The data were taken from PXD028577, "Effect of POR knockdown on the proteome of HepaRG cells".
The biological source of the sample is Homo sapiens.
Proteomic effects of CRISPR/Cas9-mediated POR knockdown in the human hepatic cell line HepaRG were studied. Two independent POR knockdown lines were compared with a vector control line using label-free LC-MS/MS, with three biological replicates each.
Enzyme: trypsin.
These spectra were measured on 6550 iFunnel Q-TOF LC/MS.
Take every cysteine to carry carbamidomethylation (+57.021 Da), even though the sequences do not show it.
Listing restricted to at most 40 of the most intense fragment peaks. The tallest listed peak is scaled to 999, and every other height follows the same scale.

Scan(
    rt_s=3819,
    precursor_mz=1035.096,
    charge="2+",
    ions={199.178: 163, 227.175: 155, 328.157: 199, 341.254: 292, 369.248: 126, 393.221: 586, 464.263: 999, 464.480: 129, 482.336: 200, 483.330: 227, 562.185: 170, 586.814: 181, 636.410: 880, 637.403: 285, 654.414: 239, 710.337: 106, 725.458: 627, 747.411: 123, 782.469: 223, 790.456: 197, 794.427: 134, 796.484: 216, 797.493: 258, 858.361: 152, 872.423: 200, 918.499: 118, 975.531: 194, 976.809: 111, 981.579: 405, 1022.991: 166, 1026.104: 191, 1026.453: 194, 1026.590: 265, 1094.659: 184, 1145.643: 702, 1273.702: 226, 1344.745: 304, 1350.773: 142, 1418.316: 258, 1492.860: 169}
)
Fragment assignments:
| m/z | ion |
|---|---|
| 227.175 | int II |
| 341.254 | a3 |
| 369.248 | b3 |
| 393.221 | y3 |
| 464.263 | y4 |
| 482.336 | b4 |
| 636.410 | b6-H2O |
| 654.414 | b6 |
| 725.458 | b7 |
| 790.456 | y8 |
| 794.427 | y17^2 |
| 796.484 | b8 |
| 918.499 | y9 |
| 975.531 | y10 |
| 981.579 | b10 |
| 1026.104 | parent-H2O^2 |
| 1026.590 | parent-NH3^2 |
| 1094.659 | b11 |
| 1145.643 | y12 |
| 1273.702 | y13 |
| 1344.745 | y14 |
| 1350.773 | b14 |
| 1492.860 | b16 |
Top hit: [Carbamyl]-VIILTAAAQGIGQAAALAFAR
Conf.: probable, 90%
Next best: nothing close
Modified residues: carbamylation on the N-terminus
Elemental formula: C93H157N27O26
Bonds covered: 14 of 20
Protein match: Dehydrogenase/reductase SDR family member 6 (BDH2, Q9BUT1)
Protein's organism: Homo sapiens
Neutral mass: 2068.177 Da
Stretches of unproven order: V1-I3, T5-A6, F19-R21